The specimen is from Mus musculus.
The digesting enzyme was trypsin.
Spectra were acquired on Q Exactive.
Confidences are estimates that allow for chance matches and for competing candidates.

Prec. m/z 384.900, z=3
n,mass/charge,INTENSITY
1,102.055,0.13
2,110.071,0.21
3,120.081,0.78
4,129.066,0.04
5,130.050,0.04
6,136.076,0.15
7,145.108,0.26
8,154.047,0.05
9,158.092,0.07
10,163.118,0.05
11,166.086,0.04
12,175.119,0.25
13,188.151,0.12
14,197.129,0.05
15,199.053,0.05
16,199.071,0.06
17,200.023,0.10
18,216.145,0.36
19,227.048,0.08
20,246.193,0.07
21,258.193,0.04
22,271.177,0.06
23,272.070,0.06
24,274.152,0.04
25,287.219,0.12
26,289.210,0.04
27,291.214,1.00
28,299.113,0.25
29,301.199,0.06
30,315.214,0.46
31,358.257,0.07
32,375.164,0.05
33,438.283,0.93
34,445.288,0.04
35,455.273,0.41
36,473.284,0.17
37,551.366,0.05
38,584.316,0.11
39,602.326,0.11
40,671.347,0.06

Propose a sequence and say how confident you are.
{"[+144.1021]-AVASEIFK[+144.1021]": "99%"}

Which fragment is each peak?
291.214 = y1, 438.283 = y2, 551.366 = y3, 216.145 = b1, 315.214 = b2, 473.284 = b4, 602.326 = b5, 455.273 = b4-H2O, 584.316 = b5-H2O, 188.151 = a1, 287.219 = a2, 358.257 = a3, 445.288 = a4, 102.055 = imm(E), 120.081 = imm(F), 145.108 = cleaved tag

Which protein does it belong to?
Unconventional myosin-Ic (Myo1c, Q9WTI7), residues 875 to 882.